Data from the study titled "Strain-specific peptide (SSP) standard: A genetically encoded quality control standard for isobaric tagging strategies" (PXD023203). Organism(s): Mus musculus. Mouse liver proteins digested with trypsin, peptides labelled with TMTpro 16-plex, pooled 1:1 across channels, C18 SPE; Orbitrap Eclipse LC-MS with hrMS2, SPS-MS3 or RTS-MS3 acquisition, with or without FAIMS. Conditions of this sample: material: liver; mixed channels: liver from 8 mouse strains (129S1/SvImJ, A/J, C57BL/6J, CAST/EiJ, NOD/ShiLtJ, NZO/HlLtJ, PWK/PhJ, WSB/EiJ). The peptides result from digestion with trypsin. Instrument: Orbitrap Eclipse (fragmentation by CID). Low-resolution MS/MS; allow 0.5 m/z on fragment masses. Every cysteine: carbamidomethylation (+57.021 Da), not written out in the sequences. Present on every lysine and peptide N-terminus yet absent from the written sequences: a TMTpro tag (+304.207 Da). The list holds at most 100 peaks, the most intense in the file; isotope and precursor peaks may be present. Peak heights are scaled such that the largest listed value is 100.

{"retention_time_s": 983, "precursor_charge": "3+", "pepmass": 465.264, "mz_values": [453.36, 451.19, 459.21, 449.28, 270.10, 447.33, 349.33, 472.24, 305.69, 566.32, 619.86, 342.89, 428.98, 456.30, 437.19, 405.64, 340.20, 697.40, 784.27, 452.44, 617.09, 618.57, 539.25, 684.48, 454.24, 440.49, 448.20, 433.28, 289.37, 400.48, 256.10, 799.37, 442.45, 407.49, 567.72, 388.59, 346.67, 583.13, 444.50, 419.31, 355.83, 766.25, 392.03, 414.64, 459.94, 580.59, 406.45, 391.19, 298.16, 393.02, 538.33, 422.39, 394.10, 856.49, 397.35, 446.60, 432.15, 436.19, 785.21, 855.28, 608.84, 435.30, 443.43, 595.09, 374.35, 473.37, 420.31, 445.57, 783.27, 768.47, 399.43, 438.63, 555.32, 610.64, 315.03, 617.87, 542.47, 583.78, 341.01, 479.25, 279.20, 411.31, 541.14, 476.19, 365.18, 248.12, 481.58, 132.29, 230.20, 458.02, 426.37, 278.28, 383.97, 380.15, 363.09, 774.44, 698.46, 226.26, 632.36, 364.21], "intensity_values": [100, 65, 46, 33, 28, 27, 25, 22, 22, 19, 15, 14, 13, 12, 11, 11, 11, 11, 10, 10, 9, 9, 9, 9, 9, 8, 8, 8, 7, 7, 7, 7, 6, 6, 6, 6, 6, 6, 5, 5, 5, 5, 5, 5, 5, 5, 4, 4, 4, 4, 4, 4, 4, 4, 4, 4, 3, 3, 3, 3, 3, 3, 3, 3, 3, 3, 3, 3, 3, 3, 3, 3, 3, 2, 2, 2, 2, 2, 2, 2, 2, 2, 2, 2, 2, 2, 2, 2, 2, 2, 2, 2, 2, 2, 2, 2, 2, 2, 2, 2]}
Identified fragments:
451.19: y1 +K
566.32: y2 +D
784.27: y4 +SM
855.28: y5 +A
539.25: b2 +PH
270.10: b2²⁺
305.69: b3²⁺ +A
472.24: b6²⁺ +SMD
405.64: b5-H2O²⁺
349.33: b4²⁺ or y3²⁺
697.40: y3 or b4
459.21: precursor-H2O³⁺
785.21: y4 iso1
Proposed sequence: PHASMDK (prob. 0.85) / none of these (prob. 0.15)
Calculated monoisotopic mass: 1392.7681 Da
Explained intensity: 33%
Bonds covered: 4 of 6
Protein match: Death-associated protein 1 (Dap, Q91XC8)
Residues: 82-88
Organism: Mus musculus
Measured neutral mass: 1392.770 Da
Order not shown by the fragments: P1-H2, S4-M5